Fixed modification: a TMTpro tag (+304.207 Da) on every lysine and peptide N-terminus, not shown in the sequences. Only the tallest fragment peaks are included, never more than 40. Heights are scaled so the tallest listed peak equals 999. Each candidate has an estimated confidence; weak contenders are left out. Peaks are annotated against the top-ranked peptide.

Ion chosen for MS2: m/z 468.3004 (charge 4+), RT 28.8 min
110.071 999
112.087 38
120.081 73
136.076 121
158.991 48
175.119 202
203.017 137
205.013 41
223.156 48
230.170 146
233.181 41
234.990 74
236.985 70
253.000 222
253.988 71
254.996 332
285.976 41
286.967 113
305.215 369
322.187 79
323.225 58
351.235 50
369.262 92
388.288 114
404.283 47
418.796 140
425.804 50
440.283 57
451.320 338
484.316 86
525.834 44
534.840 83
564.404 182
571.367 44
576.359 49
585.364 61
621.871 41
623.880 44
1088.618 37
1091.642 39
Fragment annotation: 110.07 immonium H | 305.22 tag ion | 351.24 y3^2 | 404.28 b1 | 418.80 b2^2 | 451.32 y1 | 484.32 b3^2 | 525.83 b4-H2O^2 | 534.84 b4^2 | 564.40 y2 | 576.36 b5-H2O^2 | 585.36 b5^2
Rank 1: VKMTTHLK (prob. 99%)
PTMs: only the fixed ones | Molecular formula: C66[13C]21H151N15[15N]6O20S | Explained intensity: 50% | Species: Homo sapiens | Precursor neutral mass: 1869.172 Da

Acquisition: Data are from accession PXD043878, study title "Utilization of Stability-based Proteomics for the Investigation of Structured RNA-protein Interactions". In terms of species, the sample is from Homo sapiens. Proteins were subjected to digestion with trypsin. Acquired on Orbitrap Exploris 480 with HCD.